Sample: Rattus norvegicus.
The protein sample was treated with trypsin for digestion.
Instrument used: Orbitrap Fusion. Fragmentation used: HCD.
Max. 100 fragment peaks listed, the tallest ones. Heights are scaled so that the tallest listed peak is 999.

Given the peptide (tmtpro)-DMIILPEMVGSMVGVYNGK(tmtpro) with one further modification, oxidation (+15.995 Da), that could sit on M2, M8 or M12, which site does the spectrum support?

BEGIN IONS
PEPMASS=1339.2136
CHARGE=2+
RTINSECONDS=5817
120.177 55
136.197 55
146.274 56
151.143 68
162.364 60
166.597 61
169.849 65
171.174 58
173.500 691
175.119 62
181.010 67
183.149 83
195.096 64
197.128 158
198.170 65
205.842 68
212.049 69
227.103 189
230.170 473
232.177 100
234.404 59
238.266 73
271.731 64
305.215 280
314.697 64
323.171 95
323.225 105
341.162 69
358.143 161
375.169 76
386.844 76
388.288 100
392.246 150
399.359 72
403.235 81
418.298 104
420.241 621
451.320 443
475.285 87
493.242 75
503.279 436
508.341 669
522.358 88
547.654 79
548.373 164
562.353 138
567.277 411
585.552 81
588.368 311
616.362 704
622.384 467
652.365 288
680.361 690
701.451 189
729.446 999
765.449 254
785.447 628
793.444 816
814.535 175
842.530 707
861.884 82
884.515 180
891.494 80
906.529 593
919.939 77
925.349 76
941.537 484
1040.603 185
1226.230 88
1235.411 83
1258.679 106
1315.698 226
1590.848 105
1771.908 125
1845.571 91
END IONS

Site: M2. Peptide: (tmtpro)-DM(ox)IILPEMVGSMVGVYNGK(tmtpro). Judged by b3 at 680.361, b4 at 793.444 and b5 at 906.529, the fit is to M2 and not to M8. b3 at 680.361, b4 at 793.444 and b5 at 906.529 will fit M2 but will not fit M12.

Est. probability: 99%
Fragment ions:
| m/z | ion |
|---|---|
| 227.103 | PE internal |
| 305.215 | cleaved tag |
| 358.143 | PEM internal |
| 375.169 | MVGS internal |
| 392.246 | a1 |
| 420.241 | b1 |
| 451.320 | y1 |
| 503.279 | b2-64 |
| 508.341 | y2 |
| 567.277 | b2 |
| 616.362 | b3-64 |
| 622.384 | y3 |
| 652.365 | a3 |
| 680.361 | b3 |
| 729.446 | b4-64 |
| 765.449 | a4 |
| 785.447 | y4 |
| 793.444 | b4 |
| 842.530 | b5-64 |
| 884.515 | y5 |
| 906.529 | b5 |
| 941.537 | y6 |
| 1040.603 | y7 |
| 1258.679 | y9 |
| 1315.698 | y10 |
| 1771.908 | y14 |